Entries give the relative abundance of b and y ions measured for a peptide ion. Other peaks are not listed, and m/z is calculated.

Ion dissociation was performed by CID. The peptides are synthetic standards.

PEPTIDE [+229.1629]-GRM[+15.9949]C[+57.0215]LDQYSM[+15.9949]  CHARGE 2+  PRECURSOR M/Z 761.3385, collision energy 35
489.739	1000 = b6++
978.470	1000 = b6
678.816	750 = b9++
635.299	500 = b8++
544.207	250 = y4

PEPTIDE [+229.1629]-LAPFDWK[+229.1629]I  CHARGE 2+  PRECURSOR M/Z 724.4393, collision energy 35
675.439	1000 = y3
773.440	1000 = b5
658.413	803 = b4
1034.587	710 = y6
414.291	447 = b2
658.892	382 = b7++
343.254	303 = b1
1105.624	303 = y7
489.360	105 = y2
553.316	66 = y7++
511.344	53 = b3
790.466	53 = y4
959.519	53 = b6
469.271	26 = y5++
517.797	26 = y6++
937.534	26 = y5

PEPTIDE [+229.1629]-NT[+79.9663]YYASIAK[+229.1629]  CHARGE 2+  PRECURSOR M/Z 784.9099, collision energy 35
1044.593	1000 = y7
718.466	260 = y5
881.529	240 = y6
647.429	150 = y4
447.313	140 = y2
525.227	140 = b2
851.354	140 = b4
922.391	110 = b5
376.276	100 = y1
560.397	60 = y3
1193.544	50 = b8
344.213	40 = b1
688.290	20 = b3

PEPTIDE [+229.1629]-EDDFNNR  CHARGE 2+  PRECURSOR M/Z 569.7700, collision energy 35
550.273	1000 = y4
589.267	890 = b3
474.240	490 = b2
665.300	330 = y5
964.421	130 = b6
850.378	100 = b5
736.335	80 = b4
359.213	70 = b1
780.327	70 = y6
175.119	40 = y1
403.205	30 = y3
275.640	20 = y4++
289.162	10 = y2
333.154	10 = y5++

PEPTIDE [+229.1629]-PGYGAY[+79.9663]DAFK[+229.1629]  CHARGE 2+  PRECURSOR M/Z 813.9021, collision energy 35
594.381	1000 = y3
1033.423	970 = b7
1080.496	400 = y7
376.276	310 = y1
547.308	290 = b3
1251.528	210 = b9
384.244	140 = b2
1243.560	120 = y8
604.329	110 = b4
1104.460	110 = b8
523.344	100 = y2
1023.475	100 = y6
1300.581	90 = y9
675.366	80 = b5
709.408	80 = y4
650.794	50 = y9++
918.396	50 = b6
952.438	50 = y5
622.284	10 = y8++

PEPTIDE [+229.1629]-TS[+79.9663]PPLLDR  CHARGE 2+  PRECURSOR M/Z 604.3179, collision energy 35
710.420	1000 = y6
595.269	260 = b3
498.216	200 = b2
1033.517	60 = b7
692.322	50 = b4
175.119	30 = y1
805.406	30 = b5
331.218	20 = b1
516.314	20 = y4
613.367	20 = y5
918.490	20 = b6
403.230	10 = y3

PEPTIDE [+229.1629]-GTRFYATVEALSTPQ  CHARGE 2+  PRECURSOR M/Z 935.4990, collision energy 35
719.898	1000 = b11++
1626.869	667 = b13
813.938	533 = b13++
627.838	422 = b9++
763.414	422 = b12++
862.464	355 = b14++
1438.789	289 = b11
1254.668	244 = b9
792.407	178 = y14++
1125.625	178 = b8
1325.705	156 = b10
1525.821	156 = b12
854.472	89 = b5
925.509	67 = b6
1026.557	67 = b7
1326.658	67 = y12
345.177	44 = y3
563.316	44 = b8++
741.883	44 = y13++
844.441	44 = y8
1583.806	44 = y14
513.782	22 = b7++
545.293	22 = y5
745.373	22 = y7

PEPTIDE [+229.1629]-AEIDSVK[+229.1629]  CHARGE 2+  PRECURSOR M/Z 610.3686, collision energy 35
562.376	1000 = y3
658.361	950 = b4
430.250	340 = b2
376.276	290 = y1
677.403	220 = y4
790.487	210 = y5
919.530	140 = y6
543.334	130 = b3
301.207	110 = b1
745.393	110 = b5
844.461	110 = b6
475.344	70 = y2

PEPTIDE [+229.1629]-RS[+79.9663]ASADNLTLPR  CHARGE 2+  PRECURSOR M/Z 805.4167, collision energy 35
711.339	1000 = b4
713.430	760 = y6
897.403	370 = b6
782.376	200 = b5
386.271	130 = b1
1057.564	80 = y10
1338.662	80 = b10
899.495	70 = y8
272.172	60 = y2
385.256	60 = y3
599.388	60 = y5
486.303	50 = y4
562.769	50 = b8++
718.361	50 = b11++
828.457	50 = y7
1224.562	50 = y11
1225.578	50 = b9
1435.714	50 = b11
613.292	40 = b9++
624.307	40 = b3
1124.530	40 = b8
612.785	30 = y11++
986.527	30 = y9
506.227	20 = b7++
553.270	20 = b2
669.834	20 = b10++
1011.446	20 = b7
450.251	10 = y8++

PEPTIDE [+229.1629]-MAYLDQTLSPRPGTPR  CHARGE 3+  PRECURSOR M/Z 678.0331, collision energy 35
605.339	1000 = y11++
823.422	640 = b5
662.852	520 = y12++
836.444	230 = y15++
527.294	220 = y5
595.311	200 = b3
708.395	200 = b4
929.490	190 = b15++
753.403	110 = b11++
432.248	90 = b2
801.929	90 = b12++
361.211	80 = b1
719.394	80 = y13++
880.964	80 = b14++
800.926	70 = y14++
780.448	60 = y7
951.481	60 = b6
830.440	50 = b13++
867.480	50 = y8
1052.528	50 = b7
390.727	40 = y7++
490.785	40 = y9++
434.243	30 = y8++
980.564	30 = y9
272.172	20 = y2
373.219	20 = y3
430.241	20 = y4
541.309	20 = y10++
683.395	20 = y6
1165.612	20 = b8
1252.645	20 = b9
342.201	10 = y6++

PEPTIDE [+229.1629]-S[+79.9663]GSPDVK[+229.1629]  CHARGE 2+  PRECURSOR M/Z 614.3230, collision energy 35
475.344	1000 = y2
687.424	530 = y4
753.302	470 = b5
376.276	390 = y1
590.371	390 = y3
831.477	290 = y6
541.222	230 = b3
397.169	200 = b1
852.370	120 = b6
638.275	80 = b4
774.456	70 = y5
416.242	60 = y6++
454.190	60 = b2
344.216	50 = y4++
387.732	20 = y5++

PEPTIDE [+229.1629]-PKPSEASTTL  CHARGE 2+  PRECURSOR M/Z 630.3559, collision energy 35
564.809	1000 = b9++
455.318	944 = b2
805.394	878 = y8
621.309	467 = y6
514.285	333 = b8++
839.482	322 = b6
384.726	278 = b5++
463.761	267 = b7++
768.445	256 = b5
926.514	222 = b7
420.245	211 = b6++
1027.562	156 = b8
233.150	100 = y2
492.266	100 = y5
639.403	100 = b4
334.197	44 = y3
552.371	33 = b3
708.341	22 = y7
421.229	11 = y4